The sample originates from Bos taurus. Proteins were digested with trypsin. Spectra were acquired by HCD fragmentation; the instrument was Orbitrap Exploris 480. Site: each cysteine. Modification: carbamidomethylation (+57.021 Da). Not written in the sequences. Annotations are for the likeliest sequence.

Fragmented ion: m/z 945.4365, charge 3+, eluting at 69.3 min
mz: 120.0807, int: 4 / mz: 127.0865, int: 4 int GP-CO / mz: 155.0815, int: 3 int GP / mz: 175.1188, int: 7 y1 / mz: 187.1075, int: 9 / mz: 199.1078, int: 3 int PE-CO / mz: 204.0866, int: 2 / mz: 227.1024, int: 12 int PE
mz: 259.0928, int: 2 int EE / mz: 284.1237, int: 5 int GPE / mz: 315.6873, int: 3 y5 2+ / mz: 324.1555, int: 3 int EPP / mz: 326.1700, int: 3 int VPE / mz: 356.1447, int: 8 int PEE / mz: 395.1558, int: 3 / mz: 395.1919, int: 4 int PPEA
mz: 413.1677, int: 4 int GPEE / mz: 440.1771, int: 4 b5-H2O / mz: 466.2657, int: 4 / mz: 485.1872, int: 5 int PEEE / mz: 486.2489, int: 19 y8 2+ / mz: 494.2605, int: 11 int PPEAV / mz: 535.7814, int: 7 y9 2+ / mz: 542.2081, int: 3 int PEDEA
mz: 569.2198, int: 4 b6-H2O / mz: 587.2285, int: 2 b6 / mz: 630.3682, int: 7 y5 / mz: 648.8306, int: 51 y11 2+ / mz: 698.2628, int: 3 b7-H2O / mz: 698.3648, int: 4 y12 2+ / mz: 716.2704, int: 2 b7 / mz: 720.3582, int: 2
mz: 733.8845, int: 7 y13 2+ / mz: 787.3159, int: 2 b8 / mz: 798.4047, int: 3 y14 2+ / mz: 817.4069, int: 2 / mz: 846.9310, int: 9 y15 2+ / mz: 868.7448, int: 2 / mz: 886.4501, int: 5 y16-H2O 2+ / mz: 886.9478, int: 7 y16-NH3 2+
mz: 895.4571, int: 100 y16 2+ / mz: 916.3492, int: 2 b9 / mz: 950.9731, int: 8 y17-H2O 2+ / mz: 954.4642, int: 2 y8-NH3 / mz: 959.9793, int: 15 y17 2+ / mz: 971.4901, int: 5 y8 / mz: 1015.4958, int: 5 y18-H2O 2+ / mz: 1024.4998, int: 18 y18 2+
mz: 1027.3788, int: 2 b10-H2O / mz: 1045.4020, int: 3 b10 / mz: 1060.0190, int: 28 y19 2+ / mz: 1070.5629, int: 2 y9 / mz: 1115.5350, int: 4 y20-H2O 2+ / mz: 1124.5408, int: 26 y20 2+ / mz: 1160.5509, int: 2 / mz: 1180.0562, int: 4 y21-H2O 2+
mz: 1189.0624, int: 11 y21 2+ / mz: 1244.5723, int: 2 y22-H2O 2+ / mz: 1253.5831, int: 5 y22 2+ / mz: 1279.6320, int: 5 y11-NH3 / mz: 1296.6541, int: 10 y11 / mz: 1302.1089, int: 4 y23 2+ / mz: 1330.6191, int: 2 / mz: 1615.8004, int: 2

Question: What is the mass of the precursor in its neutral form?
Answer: 2833.288 Da, i.e. (m/z − 1.00728) × 3.

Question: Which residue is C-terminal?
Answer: Arginine, written R.

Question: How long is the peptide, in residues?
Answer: 26 residues.

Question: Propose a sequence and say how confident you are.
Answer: SSGPEEEAEEPPEAVPEVPEDEAVRR
Probability correct: 0.99

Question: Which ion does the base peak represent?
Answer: The peak at m/z 895.4571 is the ion y16 2+, which here means the last 16 residues (PPEAVPEVPEDEAVRR), charge 2+.